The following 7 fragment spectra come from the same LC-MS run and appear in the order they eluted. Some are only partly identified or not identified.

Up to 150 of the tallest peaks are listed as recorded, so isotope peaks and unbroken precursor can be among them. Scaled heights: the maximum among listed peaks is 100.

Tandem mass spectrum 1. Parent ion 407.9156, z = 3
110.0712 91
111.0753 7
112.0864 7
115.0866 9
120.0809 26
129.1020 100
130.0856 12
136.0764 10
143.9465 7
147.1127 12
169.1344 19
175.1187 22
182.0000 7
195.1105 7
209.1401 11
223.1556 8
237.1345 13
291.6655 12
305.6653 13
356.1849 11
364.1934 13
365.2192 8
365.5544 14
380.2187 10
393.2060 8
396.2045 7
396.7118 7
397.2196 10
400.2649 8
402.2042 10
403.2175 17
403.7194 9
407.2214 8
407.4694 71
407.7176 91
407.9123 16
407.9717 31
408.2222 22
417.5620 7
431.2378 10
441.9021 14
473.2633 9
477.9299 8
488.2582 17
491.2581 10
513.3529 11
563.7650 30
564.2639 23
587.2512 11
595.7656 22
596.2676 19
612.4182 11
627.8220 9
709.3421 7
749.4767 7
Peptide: HVHVHVLPRK
Posterior probability: 99%
Alternative assignments: none
Fragment assignments: imm. H (110.0712), imm. H isotope (111.0753), imm. R-NH3 (112.0864), y1-H2O+ (129.1020), y1-NH3+ (130.0856), y1+ (147.1127), a2+ (209.1401), b2+ (237.1345), b5++ (305.6653), b3-H2O+ (356.1849), y3+ (400.2649), p+++ (407.9123), b4+ (473.2633), y4+ (513.3529), y5+ (612.4182), y6+ (749.4767)

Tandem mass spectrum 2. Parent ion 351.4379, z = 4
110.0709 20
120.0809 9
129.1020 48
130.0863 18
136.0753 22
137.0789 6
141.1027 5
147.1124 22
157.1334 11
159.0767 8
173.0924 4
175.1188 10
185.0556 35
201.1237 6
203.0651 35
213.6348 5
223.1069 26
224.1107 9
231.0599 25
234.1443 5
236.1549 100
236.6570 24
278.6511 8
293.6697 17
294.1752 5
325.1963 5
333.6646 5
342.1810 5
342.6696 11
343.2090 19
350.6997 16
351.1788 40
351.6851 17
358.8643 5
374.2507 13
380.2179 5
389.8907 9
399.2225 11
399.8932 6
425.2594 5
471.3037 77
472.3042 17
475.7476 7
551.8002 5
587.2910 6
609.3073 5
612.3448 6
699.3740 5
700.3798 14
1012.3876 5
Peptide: KSDAGISSADAPRK
Posterior probability: 60%
Alternative assignments: none
Fragment assignments: y1-H2O+ (129.1020), y1-NH3+ (130.0863), y1+ (147.1124), y4++ (236.1549), y4++ isotope (236.6570), y5++ (293.6697), internal APR (325.1963), y4+ (471.3037), y4+ isotope (472.3042)

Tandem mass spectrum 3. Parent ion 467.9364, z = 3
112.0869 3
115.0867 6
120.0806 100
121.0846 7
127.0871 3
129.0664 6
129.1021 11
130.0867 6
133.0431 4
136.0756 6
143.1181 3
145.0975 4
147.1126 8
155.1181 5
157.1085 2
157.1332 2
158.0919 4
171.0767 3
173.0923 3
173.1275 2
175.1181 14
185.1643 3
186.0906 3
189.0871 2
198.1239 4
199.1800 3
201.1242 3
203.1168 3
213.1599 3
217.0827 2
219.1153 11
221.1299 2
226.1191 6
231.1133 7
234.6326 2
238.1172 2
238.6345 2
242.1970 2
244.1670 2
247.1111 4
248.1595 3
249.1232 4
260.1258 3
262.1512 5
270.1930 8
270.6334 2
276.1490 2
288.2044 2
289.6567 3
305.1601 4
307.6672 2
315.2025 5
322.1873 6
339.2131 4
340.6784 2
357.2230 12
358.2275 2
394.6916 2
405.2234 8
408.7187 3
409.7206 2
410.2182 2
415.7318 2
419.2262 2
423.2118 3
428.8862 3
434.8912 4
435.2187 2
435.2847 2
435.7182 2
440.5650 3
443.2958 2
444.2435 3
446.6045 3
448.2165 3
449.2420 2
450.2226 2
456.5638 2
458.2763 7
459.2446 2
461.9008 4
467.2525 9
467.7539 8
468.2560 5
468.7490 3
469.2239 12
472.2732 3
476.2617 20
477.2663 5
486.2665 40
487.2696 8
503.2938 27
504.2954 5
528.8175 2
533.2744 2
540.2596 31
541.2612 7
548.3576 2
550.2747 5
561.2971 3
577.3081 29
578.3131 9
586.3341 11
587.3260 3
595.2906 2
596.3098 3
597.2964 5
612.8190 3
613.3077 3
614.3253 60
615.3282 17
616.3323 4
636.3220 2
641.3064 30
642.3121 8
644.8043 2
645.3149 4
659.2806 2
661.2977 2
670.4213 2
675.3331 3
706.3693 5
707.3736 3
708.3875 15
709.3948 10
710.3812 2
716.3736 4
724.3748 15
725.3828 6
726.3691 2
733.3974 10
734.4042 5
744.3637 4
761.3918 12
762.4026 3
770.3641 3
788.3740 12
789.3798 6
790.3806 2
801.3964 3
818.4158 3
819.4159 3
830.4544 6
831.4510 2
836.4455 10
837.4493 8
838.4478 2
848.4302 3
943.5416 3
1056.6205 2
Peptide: M[Oxidation]VVLLC[Carbamidomethyl]NLKPAK
Posterior probability: 90%
Alternative assignments: none
Fragment assignments: y1-H2O+ (129.1021), y1-NH3+ (130.0867), imm. C(cam) (133.0431), y1+ (147.1126), y2-NH3+ (201.1242), a2+ (219.1153), b2+ (247.1111), y3+ (315.2025), y7++ (415.7318), y4+ (443.2958), p-CH4SO+++ (446.6045), y8++ (472.2732), y9++ (528.8175), y6+ (670.4213), y7+ (830.4544), y7+ isotope (831.4510), y8+ (943.5416), y9+ (1056.6205)
Another precursor seems to contribute: RISEQFTAM[Oxidation]FR/3 at m/z 467.90, with y1+ (175.1181), b2+ (270.1930), y2+ (322.1873), b3+ (357.2230), y3+ (469.2239), b4+ (486.2665), y4+ (540.2596), b5+ (614.3253), y5+ (641.3064), b6+ (761.3918), y6+ (788.3740)

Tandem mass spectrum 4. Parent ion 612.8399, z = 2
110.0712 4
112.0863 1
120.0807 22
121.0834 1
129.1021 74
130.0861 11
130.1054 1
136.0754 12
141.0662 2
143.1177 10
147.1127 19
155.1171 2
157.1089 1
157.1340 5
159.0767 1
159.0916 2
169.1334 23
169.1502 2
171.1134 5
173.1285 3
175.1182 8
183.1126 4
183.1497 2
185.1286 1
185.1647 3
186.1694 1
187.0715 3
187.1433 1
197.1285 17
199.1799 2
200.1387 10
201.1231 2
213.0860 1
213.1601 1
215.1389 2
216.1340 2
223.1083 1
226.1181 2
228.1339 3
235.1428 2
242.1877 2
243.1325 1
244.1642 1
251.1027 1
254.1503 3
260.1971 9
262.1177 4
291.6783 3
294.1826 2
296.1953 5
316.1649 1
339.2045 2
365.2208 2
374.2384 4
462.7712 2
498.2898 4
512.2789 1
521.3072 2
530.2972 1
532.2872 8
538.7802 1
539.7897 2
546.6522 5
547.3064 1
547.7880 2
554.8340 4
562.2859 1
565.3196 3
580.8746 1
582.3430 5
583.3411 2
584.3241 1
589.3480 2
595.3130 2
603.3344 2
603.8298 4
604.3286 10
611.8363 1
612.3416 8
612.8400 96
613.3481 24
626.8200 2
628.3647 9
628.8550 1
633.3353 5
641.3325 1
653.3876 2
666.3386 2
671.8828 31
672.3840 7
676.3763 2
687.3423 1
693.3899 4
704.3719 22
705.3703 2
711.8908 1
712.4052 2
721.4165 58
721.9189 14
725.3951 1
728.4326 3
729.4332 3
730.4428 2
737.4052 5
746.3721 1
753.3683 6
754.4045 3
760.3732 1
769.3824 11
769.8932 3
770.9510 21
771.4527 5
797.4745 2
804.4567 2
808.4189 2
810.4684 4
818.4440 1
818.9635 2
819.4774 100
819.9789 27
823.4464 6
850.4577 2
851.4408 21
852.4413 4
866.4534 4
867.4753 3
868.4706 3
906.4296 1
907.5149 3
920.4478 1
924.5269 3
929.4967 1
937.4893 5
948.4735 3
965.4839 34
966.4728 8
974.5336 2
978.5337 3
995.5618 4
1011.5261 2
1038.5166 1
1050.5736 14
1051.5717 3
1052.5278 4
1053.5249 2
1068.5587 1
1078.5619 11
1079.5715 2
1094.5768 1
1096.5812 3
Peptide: RFLDTAFNLK
Posterior probability: 99%
Alternative assignments: none
Fragment assignments: imm. R-NH3 (112.0863), imm. F (120.0807), imm. F isotope (121.0834), y1-H2O+ (129.1021), y1-NH3+ (130.0861), y1-H2O+ isotope (130.1054), y1+ (147.1127), y2-H2O+ (242.1877), y2+ (260.1971), y3+ (374.2384), y4+ (521.3072), b4+ (532.2872), b9++ (539.7897), p-H2O++ (603.8298), p-NH3++ (604.3286), p++ (612.8400), b5+ (633.3353), a6+ (676.3763), b6-NH3+ (687.3423), y6+ (693.3899), b6+ (704.3719), b6+ isotope (705.3703), y7+ (808.4189), a7+ (823.4464), b7+ (851.4408), b7+ isotope (852.4413), a8+ (937.4893), b8+ (965.4839), a9+ (1050.5736), a9+ isotope (1051.5717), b9+ (1078.5619), b9+ isotope (1079.5715)

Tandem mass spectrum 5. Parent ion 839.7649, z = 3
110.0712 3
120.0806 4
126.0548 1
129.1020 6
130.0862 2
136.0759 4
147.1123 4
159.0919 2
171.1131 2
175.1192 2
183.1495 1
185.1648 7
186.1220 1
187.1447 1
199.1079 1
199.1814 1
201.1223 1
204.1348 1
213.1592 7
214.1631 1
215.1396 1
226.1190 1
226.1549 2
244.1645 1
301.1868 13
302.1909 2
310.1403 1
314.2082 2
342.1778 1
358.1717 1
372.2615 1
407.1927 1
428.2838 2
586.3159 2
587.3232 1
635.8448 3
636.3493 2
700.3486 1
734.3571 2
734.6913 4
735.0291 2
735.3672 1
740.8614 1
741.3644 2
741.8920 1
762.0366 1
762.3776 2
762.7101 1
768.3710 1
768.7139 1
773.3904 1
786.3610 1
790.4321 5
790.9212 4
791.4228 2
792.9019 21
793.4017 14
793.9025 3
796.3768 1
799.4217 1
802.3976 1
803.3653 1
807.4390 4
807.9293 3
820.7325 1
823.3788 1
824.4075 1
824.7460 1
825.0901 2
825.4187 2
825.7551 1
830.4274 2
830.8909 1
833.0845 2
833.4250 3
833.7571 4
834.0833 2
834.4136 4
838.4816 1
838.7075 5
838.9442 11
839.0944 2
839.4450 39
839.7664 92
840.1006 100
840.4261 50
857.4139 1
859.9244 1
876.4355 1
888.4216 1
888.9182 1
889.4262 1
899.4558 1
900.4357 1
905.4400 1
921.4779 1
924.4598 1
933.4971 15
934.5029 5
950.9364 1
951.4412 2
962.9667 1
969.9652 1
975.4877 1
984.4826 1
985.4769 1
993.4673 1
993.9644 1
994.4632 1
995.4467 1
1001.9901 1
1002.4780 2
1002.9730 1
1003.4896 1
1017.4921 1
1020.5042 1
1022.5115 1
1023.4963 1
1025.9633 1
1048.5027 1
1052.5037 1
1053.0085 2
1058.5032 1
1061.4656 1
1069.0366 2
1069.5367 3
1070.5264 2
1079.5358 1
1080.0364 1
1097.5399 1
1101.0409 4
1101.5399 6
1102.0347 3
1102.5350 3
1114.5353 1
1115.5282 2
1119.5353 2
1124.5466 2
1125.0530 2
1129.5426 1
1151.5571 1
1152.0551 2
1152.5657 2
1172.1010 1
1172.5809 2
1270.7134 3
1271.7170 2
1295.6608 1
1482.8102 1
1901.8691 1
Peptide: LRTLGEEVTRDQADPQC[Carbamidomethyl]LFLR
Posterior probability: 90%
Alternative assignments: none
Fragment assignments: imm. F (120.0806), y1+ (175.1192), b3++ (186.1220), b11++ (635.8448), b11++ isotope (636.3493), b14++ (792.9019), b14++ isotope (793.4017), b14++ 2nd isotope (793.9025), b7+ (799.4217), p+++ (839.7664), p+++ isotope (840.1006), y14++ (859.9244), b16++ (905.4400), y15++ (924.4598), y7+ (933.4971), y7+ isotope (934.5029), y17++ (1017.4921), y9-H2O+ (1101.5399), y9-H2O+ isotope (1102.5350), b19++ (1115.5282), y19++ (1124.5466), y19++ isotope (1125.0530), b20++ (1172.1010)

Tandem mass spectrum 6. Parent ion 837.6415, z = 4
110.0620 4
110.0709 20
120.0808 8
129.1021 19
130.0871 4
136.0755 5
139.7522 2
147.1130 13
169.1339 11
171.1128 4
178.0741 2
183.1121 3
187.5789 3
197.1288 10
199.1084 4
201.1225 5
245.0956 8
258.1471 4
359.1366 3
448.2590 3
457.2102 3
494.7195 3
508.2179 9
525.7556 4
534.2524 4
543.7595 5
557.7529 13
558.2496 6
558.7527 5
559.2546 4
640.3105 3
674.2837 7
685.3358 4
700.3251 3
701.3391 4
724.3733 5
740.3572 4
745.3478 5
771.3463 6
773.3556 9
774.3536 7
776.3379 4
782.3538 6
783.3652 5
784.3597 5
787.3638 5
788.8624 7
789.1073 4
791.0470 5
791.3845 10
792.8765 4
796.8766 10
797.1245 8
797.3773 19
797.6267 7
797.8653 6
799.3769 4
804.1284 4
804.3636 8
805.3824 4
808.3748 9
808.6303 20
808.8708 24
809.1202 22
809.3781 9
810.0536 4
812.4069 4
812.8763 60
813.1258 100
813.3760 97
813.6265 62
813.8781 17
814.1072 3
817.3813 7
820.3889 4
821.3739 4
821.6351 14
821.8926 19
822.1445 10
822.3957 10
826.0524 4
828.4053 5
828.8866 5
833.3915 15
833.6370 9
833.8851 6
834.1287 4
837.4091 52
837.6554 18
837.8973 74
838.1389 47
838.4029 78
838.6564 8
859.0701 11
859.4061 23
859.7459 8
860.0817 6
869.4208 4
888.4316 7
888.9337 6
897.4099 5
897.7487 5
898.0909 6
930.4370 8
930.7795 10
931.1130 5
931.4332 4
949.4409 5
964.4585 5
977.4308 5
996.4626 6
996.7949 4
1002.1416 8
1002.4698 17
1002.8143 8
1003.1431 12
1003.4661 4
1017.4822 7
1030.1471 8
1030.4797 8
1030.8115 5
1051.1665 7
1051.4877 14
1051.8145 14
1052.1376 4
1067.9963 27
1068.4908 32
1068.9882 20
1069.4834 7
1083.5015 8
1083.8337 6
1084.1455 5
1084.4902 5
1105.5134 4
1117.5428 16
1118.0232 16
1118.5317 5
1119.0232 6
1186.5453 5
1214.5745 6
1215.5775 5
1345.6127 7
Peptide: VPM[Oxidation]NTVDFGHVTEEWRDLQSAEKEEQEK
Posterior probability: 90%
Alternative assignments: none
Fragment assignments: imm. H (110.0709), imm. F (120.0808), y1-H2O+ (129.1021), y1-NH3+ (130.0871), y1+ (147.1130), a2+ (169.1339), b2+ (197.1288), y2-H2O+ (258.1471), internal PM[Oxidation]N (359.1366), b10++ (557.7529), b10++ isotope (558.2496), b10++ 2nd isotope (558.7527), internal PM[Oxidation]NTV (559.2546), b6-H2O+ (640.3105), internal PM[Oxidation]NTVD (674.2837), y18+++ (745.3478), b7+ (773.3556), b7+ isotope (774.3536), y19+++ (791.0470), y19+++ isotope (791.3845), y20+++ (810.0536), y27++++ (812.8763), y27++++ isotope (813.1258), y27++++ 2nd isotope (813.3760), y27++++ 3rd isotope (813.6265), p-NH3++++ (833.3915), p-NH3++++ isotope (833.6370), p-NH3++++ 2nd isotope (833.8851), p-NH3++++ 3rd isotope (834.1287), y21+++ (859.0701), y21+++ isotope (859.4061), y21+++ 2nd isotope (859.7459), y21+++ 3rd isotope (860.0817), y14++ (888.4316), y14++ isotope (888.9337), y22+++ (897.4099), y22+++ isotope (897.7487), y22+++ 2nd isotope (898.0909), y23+++ (930.4370), y23+++ isotope (930.7795), y23+++ 2nd isotope (931.1130), b16-NH3++ (949.4409), b9+ (977.4308), y25+++ (1002.1416), y25+++ isotope (1002.4698), y16++ (1017.4822), y26+++ (1051.1665), y17++ (1067.9963), y17++ isotope (1068.4908), y17++ 2nd isotope (1068.9882), y17++ 3rd isotope (1069.4834), y27+++ (1083.5015), y27+++ isotope (1083.8337), y18++ (1117.5428), y20++ (1214.5745), y22++ (1345.6127)

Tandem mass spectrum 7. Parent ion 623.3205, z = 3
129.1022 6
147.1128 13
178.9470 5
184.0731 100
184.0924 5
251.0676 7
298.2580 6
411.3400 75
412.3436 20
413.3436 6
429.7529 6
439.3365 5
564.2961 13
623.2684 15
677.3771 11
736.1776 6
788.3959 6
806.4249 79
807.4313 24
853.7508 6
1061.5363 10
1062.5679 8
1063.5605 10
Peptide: QQHLGLEQDM[Oxidation]LRLDR
Posterior probability: 35%
Alternative assignments: none
Fragment assignments: b5+ (564.2961), b6+ (677.3771), b7-H2O+ (788.3959), b7+ (806.4249), b7+ isotope (807.4313)

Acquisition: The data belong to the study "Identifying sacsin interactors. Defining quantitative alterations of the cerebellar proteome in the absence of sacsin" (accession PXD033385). Species listed for the study: Homo sapiens and Mus musculus. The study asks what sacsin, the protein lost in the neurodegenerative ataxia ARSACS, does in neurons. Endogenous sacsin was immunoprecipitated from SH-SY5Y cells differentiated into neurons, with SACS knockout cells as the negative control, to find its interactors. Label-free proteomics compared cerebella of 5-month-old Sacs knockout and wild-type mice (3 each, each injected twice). Conditions of this sample: strain: C57BL/6; material: cerebellum; genotype: Sacs knockout; extract: whole tissue lysate (8 M urea); method: Orbitrap Exploris 480. Protease for the digest: trypsin. Fragmentation | HCD.